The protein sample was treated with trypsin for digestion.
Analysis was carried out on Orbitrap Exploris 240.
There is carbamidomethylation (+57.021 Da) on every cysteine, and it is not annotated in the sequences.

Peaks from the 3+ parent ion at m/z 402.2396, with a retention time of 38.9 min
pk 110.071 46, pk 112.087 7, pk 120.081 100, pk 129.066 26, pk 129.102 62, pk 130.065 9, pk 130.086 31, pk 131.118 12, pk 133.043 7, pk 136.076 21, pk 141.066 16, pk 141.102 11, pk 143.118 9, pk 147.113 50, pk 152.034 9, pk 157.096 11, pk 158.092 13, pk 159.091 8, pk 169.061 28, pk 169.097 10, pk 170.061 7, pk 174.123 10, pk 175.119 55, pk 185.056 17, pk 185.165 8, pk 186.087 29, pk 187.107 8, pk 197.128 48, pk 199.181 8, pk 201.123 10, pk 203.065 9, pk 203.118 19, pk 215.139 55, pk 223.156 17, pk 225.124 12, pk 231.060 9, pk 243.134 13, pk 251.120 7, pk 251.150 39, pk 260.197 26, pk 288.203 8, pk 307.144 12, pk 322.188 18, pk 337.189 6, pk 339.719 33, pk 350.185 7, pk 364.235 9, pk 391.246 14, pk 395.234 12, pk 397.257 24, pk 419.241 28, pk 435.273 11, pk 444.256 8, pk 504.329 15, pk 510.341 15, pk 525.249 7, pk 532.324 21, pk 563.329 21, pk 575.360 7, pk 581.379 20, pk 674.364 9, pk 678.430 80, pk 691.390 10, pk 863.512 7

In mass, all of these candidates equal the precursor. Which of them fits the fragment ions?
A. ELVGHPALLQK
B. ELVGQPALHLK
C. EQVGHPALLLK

B fits best. Matched b and y ion counts: 3 for A, 9 for B and 2 for C.

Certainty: very strong, 99%
Peak labels:
147.113,y1
260.197,y2
397.257,y3
510.341,y4
581.379,y5
678.430,y6
339.719,y6 2+
863.512,y8
243.134,b2
129.102,y1-H2O
130.086,y1-NH3
395.234,y7-NH3 2+
225.124,b2-H2O
215.139,a2
322.188,int ALH
364.235,int LHL
419.241,int PALH
435.273,int ALHL
532.324,int PALHL
110.071,imm(H)